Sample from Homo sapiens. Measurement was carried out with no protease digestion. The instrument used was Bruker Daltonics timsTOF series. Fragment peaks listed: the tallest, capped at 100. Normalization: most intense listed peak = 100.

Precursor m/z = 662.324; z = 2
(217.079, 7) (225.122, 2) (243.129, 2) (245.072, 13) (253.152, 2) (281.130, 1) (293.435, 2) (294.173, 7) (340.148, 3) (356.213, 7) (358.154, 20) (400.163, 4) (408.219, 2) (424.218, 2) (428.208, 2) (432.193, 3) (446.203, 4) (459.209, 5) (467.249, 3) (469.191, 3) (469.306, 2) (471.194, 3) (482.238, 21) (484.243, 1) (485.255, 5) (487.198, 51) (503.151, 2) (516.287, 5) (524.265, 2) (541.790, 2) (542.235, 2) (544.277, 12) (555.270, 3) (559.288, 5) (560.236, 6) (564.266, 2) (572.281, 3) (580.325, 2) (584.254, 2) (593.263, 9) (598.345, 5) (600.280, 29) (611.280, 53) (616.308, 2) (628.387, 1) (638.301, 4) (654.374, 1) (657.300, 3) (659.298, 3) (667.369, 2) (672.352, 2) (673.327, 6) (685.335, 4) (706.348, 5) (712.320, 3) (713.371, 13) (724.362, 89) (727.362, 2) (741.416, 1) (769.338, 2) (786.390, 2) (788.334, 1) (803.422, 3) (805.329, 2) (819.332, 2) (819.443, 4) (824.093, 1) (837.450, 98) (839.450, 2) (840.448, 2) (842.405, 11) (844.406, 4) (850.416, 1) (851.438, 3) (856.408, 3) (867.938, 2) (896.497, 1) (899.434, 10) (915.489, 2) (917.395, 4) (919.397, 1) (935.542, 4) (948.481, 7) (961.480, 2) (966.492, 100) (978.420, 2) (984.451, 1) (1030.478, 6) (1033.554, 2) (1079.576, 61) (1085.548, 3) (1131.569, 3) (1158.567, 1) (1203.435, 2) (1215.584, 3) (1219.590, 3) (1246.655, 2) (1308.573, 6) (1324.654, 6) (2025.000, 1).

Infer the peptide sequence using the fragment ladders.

The precursor ion (m/z 662.324, charge 2+) has a neutral mass of 1322.633 Da.

The y ions, taken from the C-terminus, build up from water plus a proton (19.018):
y2 294.173: +275.155 = a gap consistent with F + K
y4 482.238: +188.065 = a gap consistent with G + M, or S + T
y5 611.280: +129.042 = E
y6 724.362: +113.082 = L/I
y7 837.450: +113.088 = L/I
y8 966.492: +129.042 = E
y9 1079.576: +113.084 = L/I
Gap from the last y ion to MH+: 244.06 = a gap consistent with D + E

Beginning at a proton (1.007), read the b ions from the N-terminus:
b2 245.072: +244.065 = a gap consistent with D + E
b3 358.154: +113.082 = L/I
b4 487.198: +129.044 = E
b5 600.280: +113.082 = L/I
b6 713.371: +113.091 = L/I
b7 842.405: +129.034 = E
b8 899.434: +57.029 = G
b9 1030.478: +131.044 = M
b10 1158.567: +128.089 = K
MH+ minus water minus the last b ion: 147.06 = F

These steps get as far as (244.065 Da)LELLEGMKF, leaving the gaps open. Leu and Ile weigh the same, so both are written L.

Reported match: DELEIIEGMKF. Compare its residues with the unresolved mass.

244.065: DE, 244.070 by calculation
Its calculated mass is 1322.643 Da, and the precursor gives 1322.633.

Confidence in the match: high, 99%
Fragment matches: 217.079 [a2+], 225.122 [int EL-H2O], 243.129 [int EL], 245.072 [b2+], 294.173 [y2+], 340.148 [b3-H2O+], 356.213 [int LEI], 358.154 [b3+], 446.203 [int EGMK], 459.209 [a4+], 469.191 [b4-H2O+], 482.238 [y4+], 485.255 [int ELEI], 487.198 [b4+], 572.281 [a5+], 593.263 [y5-H2O+], 600.280 [b5+], 611.280 [y5+], 706.348 [y6-H2O+], 713.371 [b6+], 724.362 [y6+], 819.443 [y7-H2O+], 837.450 [y7+], 842.405 [b7+], 899.434 [b8+], 948.481 [y8-H2O+], 966.492 [y8+], 1030.478 [b9+], 1079.576 [y9+], 1158.567 [b10+]